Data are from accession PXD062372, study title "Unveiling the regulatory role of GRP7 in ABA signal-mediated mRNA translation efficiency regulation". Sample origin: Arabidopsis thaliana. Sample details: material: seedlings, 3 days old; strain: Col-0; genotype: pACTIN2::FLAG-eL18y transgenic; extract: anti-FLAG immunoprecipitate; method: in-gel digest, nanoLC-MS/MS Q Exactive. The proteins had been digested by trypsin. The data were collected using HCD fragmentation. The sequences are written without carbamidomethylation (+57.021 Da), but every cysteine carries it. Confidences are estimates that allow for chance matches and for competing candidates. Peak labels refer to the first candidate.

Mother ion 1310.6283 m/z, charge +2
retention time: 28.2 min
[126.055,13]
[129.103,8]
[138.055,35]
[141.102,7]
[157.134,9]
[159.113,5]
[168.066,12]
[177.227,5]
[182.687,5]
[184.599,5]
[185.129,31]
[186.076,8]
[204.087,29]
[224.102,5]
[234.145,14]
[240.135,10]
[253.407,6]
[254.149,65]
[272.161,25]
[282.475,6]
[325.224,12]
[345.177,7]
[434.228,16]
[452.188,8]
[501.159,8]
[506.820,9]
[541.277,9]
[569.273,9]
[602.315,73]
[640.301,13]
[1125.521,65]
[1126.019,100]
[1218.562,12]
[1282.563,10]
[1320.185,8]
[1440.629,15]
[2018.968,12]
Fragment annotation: none
Peptide matches: unknown
Precursor neutral mass: 2619.242 Da